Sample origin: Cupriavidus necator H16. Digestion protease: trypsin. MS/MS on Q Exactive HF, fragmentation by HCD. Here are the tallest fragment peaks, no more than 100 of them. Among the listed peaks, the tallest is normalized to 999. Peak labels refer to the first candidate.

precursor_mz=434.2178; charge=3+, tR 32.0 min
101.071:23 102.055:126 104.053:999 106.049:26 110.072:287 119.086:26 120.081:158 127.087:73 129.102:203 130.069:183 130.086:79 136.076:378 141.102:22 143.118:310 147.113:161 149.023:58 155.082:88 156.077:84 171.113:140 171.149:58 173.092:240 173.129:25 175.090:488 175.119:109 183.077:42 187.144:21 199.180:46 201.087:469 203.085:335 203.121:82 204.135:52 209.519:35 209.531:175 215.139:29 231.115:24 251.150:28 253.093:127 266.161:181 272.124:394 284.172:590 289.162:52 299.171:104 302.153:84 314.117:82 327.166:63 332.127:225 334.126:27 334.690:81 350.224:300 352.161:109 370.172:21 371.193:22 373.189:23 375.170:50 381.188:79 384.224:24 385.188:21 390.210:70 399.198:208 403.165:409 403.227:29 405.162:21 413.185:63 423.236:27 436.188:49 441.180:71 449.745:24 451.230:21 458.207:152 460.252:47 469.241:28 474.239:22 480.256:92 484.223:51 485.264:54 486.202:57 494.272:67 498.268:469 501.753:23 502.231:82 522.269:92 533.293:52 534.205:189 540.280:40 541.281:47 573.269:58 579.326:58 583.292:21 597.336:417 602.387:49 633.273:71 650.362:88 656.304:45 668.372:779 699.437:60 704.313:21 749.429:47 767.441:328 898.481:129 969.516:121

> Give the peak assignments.
102.06 [imm(E)] | 104.05 [imm(M)] | 110.07 [imm(H)] | 129.10 [y1-H2O] | 130.09 [y1-NH3] | 143.12 [internal VA-CO] | 147.11 [y1] | 171.11 [internal VA] | 173.09 [internal AE-CO] | 175.09 [a2] | 183.08 [internal AE-H2O] | 201.09 [internal AE] | 203.09 [b2] | 203.12 [internal MV-CO] | 231.12 [internal MV] | 253.09 [internal DH] | 266.16 [y2-H2O] | 272.12 [internal AEA] | 284.17 [y2] | 299.17 [y5^2] | 302.15 [internal AMV] | 314.12 [b3-H2O] | 332.13 [b3] | 334.69 [y6^2] | 352.16 [internal VDH] | 373.19 [internal AMVA] | 375.17 [a4] | 381.19 [y3-H2O] | 384.22 [y7^2] | 399.20 [y3] | 403.17 [b4] | 449.75 [y8^2] | 451.23 [internal VVDH] | 480.26 [y4-H2O] | 485.26 [y9^2] | 498.27 [y4] | 534.21 [b5] | 579.33 [y5-H2O] | 597.34 [y5] | 633.27 [b6] | 650.36 [y6-H2O] | 668.37 [y6] | 704.31 [b7] | 749.43 [y7-H2O] | 767.44 [y7] | 898.48 [y8] | 969.52 [y9]

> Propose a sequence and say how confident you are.
1) MAEAMVAVVDHK (high, 99%)

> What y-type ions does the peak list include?
y1, y2, y3, y4, y5, y6, y7, y8 and y9.